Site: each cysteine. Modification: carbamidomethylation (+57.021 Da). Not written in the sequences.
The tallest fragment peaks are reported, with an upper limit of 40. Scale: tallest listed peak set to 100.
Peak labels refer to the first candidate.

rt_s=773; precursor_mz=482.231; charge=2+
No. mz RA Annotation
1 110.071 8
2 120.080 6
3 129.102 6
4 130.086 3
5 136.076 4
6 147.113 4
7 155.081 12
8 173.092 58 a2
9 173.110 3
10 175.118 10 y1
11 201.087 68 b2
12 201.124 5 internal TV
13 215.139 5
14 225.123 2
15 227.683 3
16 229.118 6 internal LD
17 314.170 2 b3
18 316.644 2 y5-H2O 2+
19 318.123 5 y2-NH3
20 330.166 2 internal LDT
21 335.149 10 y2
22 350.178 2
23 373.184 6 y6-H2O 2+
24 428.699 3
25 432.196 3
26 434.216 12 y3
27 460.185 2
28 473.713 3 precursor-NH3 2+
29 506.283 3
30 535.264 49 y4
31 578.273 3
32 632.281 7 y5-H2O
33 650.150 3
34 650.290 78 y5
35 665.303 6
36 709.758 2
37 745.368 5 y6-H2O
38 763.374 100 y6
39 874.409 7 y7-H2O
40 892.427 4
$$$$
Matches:
1. AELDTVCR | firm, 99%
Mods: only the fixed ones; Bond coverage: 6 of 7; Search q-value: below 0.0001; Protein match: HLA class II histocompatibility antigen, DQ beta 1 chain (HLA-DQB1, P01920); Organism: Homo sapiens; Order not shown by the fragments: A1-E2

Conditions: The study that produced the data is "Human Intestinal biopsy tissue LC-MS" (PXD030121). This sample is of Homo sapiens origin. Sample conditions: material: colon biopsy tissue; clinical group: severe ulcerative colitis; treatment: none (no infliximab history). Digestion of the proteins employed trypsin. Instrument used: Orbitrap Exploris 480. Fragmentation used: HCD.